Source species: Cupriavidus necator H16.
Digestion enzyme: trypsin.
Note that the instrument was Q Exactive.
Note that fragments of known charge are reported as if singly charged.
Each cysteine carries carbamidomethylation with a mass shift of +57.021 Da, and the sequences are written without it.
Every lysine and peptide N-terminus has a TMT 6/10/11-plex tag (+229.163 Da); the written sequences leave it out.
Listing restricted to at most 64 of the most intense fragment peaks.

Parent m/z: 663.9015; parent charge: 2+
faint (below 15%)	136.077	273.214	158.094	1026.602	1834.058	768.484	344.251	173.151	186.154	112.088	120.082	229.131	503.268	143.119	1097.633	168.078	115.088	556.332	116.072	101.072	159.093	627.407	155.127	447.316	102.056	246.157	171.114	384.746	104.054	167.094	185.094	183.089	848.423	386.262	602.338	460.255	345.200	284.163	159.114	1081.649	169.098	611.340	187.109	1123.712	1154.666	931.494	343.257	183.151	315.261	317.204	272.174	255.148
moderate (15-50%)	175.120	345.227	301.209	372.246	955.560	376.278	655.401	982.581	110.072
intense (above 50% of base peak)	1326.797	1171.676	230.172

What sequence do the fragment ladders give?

The 2+ precursor at m/z 663.9015 corresponds to a neutral mass of 1325.788 Da.

Beginning at water plus a proton (19.018), read the y ions from the C-terminus:
y1 175.120: +156.102 = R
y2 246.157: +71.037 = A
y3 345.227: +99.070 = V
y4 460.255: +115.028 = D
y(n) 955.560: +495.305 = an open gap
y(n) 1026.602: +71.042 = A
Difference between MH+ and the last y ion: 300.19 = A with the terminal +229.16

The b ions, taken from the N-terminus, build up from a proton (1.007):
b1 301.209: +300.202 = A with the terminal +229.16
b2 372.246: +71.037 = A
b4 556.332: +184.086 = a gap that fits P + S (order open)
b5 655.401: +99.069 = V
b6 768.484: +113.083 = L/I
b8 982.581: +214.097 = a gap that fits D + V (order open)
b9 1081.649: +99.068 = V
Last b ion to MH+ minus water: 227.14 = a gap that fits A + R, or L/I + N, or Q + V (order open)

Between the cleavages of b 768.484 and y 460.255, by the precursor mass: 99.06 = V

Partial sequence: AA(184.086 Da)VLVDVAR. L = Leu or Ile.

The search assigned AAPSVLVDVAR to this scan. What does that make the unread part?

184.086 Da is PS, whose residues add up to 184.085.
Total: 1325.787 Da calculated, 1325.788 Da from the precursor.

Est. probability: 0.99
What each peak is: {"Imm-R-NH3": 112.088, "y1-NH3": 158.094, "y1": 175.120, "y2-NH3": 229.131, "tag ion": 230.172, "y2": 246.157, "a1": 273.214, "internal PSV": 284.163, "b1": 301.209, "a2": 344.251, "y3": 345.227, "b2": 372.246, "y4": 460.255, "b4": 556.332, "internal PSVLVD": 611.340, "a5": 627.407, "b5": 655.401, "b6": 768.484, "y9": 955.560, "b8": 982.581, "y10": 1026.602, "b9": 1081.649, "precursor": 1326.797}